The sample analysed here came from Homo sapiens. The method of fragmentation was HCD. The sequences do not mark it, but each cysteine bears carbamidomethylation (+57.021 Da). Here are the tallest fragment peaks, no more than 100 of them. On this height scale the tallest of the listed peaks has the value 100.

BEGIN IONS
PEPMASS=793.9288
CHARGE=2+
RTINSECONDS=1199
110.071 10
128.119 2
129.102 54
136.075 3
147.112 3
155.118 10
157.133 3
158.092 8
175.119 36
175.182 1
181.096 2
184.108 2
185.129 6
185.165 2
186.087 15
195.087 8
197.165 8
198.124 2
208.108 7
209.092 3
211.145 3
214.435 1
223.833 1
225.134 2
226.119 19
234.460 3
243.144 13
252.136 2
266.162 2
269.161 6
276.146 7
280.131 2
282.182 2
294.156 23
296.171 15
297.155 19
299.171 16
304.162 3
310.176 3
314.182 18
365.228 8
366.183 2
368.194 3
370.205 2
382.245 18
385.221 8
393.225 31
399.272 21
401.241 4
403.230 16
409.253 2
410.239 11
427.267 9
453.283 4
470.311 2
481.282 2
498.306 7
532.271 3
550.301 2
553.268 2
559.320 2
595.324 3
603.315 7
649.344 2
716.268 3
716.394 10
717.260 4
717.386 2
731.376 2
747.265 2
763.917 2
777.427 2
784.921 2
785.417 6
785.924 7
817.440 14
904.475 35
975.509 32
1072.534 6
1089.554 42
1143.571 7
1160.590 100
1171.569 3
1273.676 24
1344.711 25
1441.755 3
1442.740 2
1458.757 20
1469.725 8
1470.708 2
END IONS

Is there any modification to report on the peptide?
No, none to report.

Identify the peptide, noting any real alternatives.
KNAIANASTLAEVER (99%)

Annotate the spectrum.
y11 at 1160.590; y10 at 1089.554; y1 at 175.119; y8 at 904.475; y9 at 975.509; y13 at 1344.711; y12 at 1273.676; a4 at 399.272; y14 at 1458.757; b2-NH3 at 226.119; b3-NH3 at 297.155; b3 at 314.182; internal NAI at 299.171; y3 at 403.230; internal NA at 186.087; b3-H2O at 296.171; y7 at 817.440; b2 at 243.144; b4-NH3 at 410.239; y6 at 716.394; b4 at 427.267; y1-NH3 at 158.092; y3-H2O at 385.221; y5 at 603.315; y11-NH3 at 1143.571; b5 at 498.306; parent-NH3++ M+1 at 785.924; parent-NH3++ at 785.417; y10-NH3 at 1072.534; internal AI at 185.129; y2 at 304.162; y4 at 532.271; internal AI-CO at 157.133; b6-NH3 at 595.324; b4-H2O at 409.253; b2-H2O at 225.134; parent-H2O++ at 784.921; a5 at 470.311; b5-NH3 at 481.282

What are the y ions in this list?
y1, y2, y3, y4, y5, y6, y7, y8, y9, y10, y11, y12, y13 and y14.